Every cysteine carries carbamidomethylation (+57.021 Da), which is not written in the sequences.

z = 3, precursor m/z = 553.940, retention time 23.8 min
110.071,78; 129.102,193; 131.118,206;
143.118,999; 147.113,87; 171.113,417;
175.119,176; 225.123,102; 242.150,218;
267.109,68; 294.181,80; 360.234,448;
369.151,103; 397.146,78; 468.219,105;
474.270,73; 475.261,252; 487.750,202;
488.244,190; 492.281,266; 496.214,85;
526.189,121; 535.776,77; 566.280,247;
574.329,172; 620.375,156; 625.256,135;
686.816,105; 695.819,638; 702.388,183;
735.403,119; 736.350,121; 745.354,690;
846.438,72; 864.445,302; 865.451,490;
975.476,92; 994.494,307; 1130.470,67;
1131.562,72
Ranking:
1) AVVGSDHEYQVN[Deamidated]GKR [confident, 99%]
Mods: deamidation on N12
Chemical formula: C70H110N22O25
Share of listed intensity explained: 64%
Bond coverage: 10 of 14
Precursor neutral mass: 1658.798 Da
Residues whose order the peaks leave open: A1-V2, G4-D6, G13-K14
Fragment matches:
- y1, 175.119
- y3, 360.234
- y4, 475.261
- y5, 574.329
- y6, 702.388
- y7, 865.451
- y8, 994.494
- y9, 1131.562
- y9^2+, 566.280
- y12^2+, 695.819
- y13^2+, 745.354
- b2, 171.113
- y12-H2O^2+, 686.816
- y13-H2O^2+, 736.350
- a2, 143.118
- internal-HE, 267.109
- internal-GSDH, 397.146
- immonium H, 110.071

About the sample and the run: The sample under study is from Homo sapiens. Sample details: clinical group: histologically normal; time: adult; material: spinal cord; extract: basic reversed-phase peptide fractionation; method: basic reversed-phase fractionation, LTQ Orbitrap Elite; fraction: 18. Method used for fragmentation: HCD.